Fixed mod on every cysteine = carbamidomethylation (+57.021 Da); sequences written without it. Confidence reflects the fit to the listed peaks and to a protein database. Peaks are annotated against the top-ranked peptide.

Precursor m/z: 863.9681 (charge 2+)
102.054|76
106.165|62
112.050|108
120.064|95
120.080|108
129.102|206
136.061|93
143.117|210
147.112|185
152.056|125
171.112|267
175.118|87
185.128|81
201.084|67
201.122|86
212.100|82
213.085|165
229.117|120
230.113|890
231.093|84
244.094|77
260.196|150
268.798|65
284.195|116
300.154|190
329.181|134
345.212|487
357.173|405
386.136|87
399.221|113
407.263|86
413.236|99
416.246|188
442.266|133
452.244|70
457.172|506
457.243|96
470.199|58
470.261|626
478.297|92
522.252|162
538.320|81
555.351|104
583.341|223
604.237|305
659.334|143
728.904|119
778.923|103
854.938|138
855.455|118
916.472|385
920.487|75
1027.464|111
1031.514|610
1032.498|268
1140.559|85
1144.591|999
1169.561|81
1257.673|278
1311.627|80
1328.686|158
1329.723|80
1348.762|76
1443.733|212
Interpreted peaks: 147.112 -> y1+ +K; 345.212 -> y3+ +PT; 416.246 -> y4+ +A; 659.334 -> y6+ +NE; 916.472 -> y9+ +GSI; 1031.514 -> y10+ +D; 1144.591 -> y11+ +L; 1257.673 -> y12+ +I; 1328.686 -> y13+ +A; 1443.733 -> y14+ +D; 778.923 -> y15++ +I; 171.112 -> b2+ +GI; 284.195 -> b3+ +I; 399.221 -> b4+ +D; 470.261 -> b5+ +A; 583.341 -> b6+ +I; 129.102 -> y1-H2O+; 452.244 -> b5-H2O+; 143.117 -> a2+; 442.266 -> a5+; 555.351 -> a6+; 855.455 -> p-NH3++; 185.128 -> int(AI); 201.084 -> int(EA); 201.122 -> int(SI); 229.117 -> int(ID); 244.094 -> int(NE); 300.154 -> int(IDA); 357.173 -> int(INE); 413.236 -> int(IIDA); 102.054 -> Imm-E
Call: GIIDAILDGSINEAPTK, probability 99%
Modifications: none; Monoisotopic mass: 1725.9149 Da; Share of listed intensity explained: 60%; Taxon: Parabacteroides distasonis; Residues the ladder does not order: G1-I2, G9-I11, N12-E13, P15-T16

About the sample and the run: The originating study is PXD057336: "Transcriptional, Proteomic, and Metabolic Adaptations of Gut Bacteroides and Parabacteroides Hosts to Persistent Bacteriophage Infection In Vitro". The proteins had been digested by trypsin. Acquisition details: instrument Orbitrap Exploris 480, fragmentation HCD.